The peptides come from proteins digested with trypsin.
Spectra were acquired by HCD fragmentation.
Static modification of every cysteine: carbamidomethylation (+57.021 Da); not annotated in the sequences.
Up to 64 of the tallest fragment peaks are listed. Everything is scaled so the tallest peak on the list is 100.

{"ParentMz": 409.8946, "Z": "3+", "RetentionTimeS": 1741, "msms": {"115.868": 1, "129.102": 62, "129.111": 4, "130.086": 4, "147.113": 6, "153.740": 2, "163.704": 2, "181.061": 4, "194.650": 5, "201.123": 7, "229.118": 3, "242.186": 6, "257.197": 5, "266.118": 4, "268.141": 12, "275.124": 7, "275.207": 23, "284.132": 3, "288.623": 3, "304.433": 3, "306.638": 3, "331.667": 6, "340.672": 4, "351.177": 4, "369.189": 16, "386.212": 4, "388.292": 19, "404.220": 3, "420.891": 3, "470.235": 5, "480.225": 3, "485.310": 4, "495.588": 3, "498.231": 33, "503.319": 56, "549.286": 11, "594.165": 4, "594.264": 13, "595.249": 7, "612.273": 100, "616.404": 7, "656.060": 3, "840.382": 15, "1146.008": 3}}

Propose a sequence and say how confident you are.
[Gln->pyro-Glu]-QRTENIDIKK
Confidence in the match: 99%

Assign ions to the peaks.
147.11 y1+ +K; 275.21 y2+ +K; 388.29 y3+ +I; 194.65 y3++; 503.32 y4+ +D; 616.40 y5+ +I; 268.14 b2+ +[Gln->pyro-Glu]-QR; 369.19 b3+ +T; 498.23 b4+ +E; 612.27 b5+ +N; 306.64 b5++; 840.38 b7+ +ID; 129.10 y1-H2O+; 130.09 y1-NH3+; 257.20 y2-H2O+; 485.31 y4-H2O+; 351.18 b3-H2O+; 480.23 b4-H2O+; 594.26 b5-H2O+; 595.25 b5-NH3+; 470.24 a4+; 404.22 precursor-NH3+++; 201.12 int(ID-CO); 229.12 int(ID); 242.19 int(IK)

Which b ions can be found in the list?
b2, b3, b4, b5 and b7.